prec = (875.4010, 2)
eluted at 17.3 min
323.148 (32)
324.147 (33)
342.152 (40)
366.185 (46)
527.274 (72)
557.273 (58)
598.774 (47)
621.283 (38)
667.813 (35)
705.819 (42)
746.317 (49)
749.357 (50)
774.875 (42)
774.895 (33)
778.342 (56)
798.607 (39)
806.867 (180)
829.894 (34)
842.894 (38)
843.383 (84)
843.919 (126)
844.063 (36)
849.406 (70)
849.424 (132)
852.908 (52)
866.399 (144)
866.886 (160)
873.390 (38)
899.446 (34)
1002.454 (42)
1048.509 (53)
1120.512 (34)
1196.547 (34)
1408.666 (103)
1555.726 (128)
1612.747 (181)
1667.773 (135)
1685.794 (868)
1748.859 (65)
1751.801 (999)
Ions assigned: 849.41 (y7), 1048.51 (y9 +QA), 1408.67 (y13), 1555.73 (y14 +F), 1612.75 (y15 +G), 806.87 (y15 2+), 342.15 (b3 +HGF), 1002.45 (b10), 1196.55 (b12 +HG), 598.77 (b12 2+), 667.81 (y12-NH3 2+), 774.88 (y15-CH4SO 2+), 324.15 (b3-H2O), 866.40 (precursor-H2O 2+), 866.89 (precursor-NH3 2+), 323.15 (internal-HGQ)
Best hit: HGFGGVM(ox)QATHGQHNR (0.90)
Mods: oxidation on M7
Explained intensity: 30%
Cleavages seen: 7 of 15
From protein: Large ribosomal subunit protein uL3 (rplC, A0A3M7LG11)
Location: 124-139
Taxon: Chryseobacterium nematophagum
Observed mass: 1748.787 Da

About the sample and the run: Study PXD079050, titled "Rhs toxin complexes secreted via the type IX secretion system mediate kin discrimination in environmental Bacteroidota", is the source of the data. The origin of the sample is Chryseobacterium nematophagum. Sample conditions: material: culture supernatant (secreted proteins); genotype: wild type; time: overnight culture; extract: TCA precipitation. Peptides were generated by digestion with trypsin. Instrument: timsTOF HT.